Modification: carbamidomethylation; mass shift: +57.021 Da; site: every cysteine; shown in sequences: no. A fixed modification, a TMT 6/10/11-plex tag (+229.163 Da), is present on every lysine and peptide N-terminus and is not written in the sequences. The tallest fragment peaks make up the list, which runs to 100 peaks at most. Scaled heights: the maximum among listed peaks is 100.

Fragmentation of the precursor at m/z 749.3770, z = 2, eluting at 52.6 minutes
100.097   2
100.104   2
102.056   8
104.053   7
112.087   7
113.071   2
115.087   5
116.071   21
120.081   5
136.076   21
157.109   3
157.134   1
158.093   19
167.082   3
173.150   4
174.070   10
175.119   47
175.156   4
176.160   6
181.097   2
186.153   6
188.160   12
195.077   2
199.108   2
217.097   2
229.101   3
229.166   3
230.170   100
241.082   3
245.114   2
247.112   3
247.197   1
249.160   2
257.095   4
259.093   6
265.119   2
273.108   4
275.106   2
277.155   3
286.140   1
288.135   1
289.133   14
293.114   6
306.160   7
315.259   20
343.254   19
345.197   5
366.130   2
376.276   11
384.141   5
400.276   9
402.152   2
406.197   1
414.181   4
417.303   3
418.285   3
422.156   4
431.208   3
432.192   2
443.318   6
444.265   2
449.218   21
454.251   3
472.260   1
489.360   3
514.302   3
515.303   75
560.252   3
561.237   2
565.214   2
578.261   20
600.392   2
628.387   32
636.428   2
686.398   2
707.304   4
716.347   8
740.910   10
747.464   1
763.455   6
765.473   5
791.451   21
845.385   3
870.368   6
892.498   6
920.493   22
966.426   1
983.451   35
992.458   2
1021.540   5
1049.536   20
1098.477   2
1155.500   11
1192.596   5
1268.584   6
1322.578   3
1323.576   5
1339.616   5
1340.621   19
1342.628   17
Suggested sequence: LGDLYEEE[Methyl]MR
Probability correct: 0.90
Formula: C62[13C]4H105N14[15N]O22S
Precursor mass error: +0.7 ppm
Intensity explained: 73%
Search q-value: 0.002
Protein's organism: Mus musculus
Order taken from the database: none
Ions assigned: 175.119: y1+ | 306.160: y2+ | 449.218: y3+ | 578.261: y4+ | 707.304: y5+ | 870.368: y6+ | 983.451: y7+ | 1098.477: y8+ | 1155.500: y9+ | 343.254: b1+ | 400.276: b2+ | 515.303: b3+ | 628.387: b4+ | 791.451: b5+ | 920.493: b6+ | 1049.536: b7+ | 1192.596: b8+ | 157.109: y1-H2O+ | 158.093: y1-NH3+ | 289.133: y2-NH3+ | 431.208: y3-H2O+ | 432.192: y3-NH3+ | 560.252: y4-H2O+ | 561.237: y4-NH3+ | 966.426: y7-NH3+ | 315.259: a1+ | 600.392: a4+ | 763.455: a5+ | 892.498: a6+ | 1021.540: a7+ | 241.082: int EE-H2O | 245.114: int EE[Methyl]-CO | 247.112: int E[Methyl]M-CO | 249.160: int LY-CO | 257.095: int E[Methyl]M-H2O | 259.093: int EE | 265.119: int YE-CO | 273.108: int EE[Methyl] | 275.106: int E[Methyl]M | 277.155: int LY | 286.140: int GDL | 293.114: int YE | 384.141: int EEE[Methyl]-H2O | 402.152: int EEE[Methyl] | 406.197: int LYE | 422.156: int YEE | 565.214: int YEEE[Methyl] | 102.056: imm. E | 104.053: imm. M | 112.087: imm. R-NH3 | 136.076: imm. Y | 230.170: intact tag

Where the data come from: Sample: Mus musculus. Sample details: strain: C57BL/6 background; material: tibialis anterior muscle; health: mixed: healthy and Duchenne muscular dystrophy models; multiplexed genotypes: wild type, mdx, mdx52 (3 mice each); fraction: IEF fraction 24. Proteins were proteolysed with trypsin. Tandem mass spectra were obtained on Q Exactive by means of HCD fragmentation.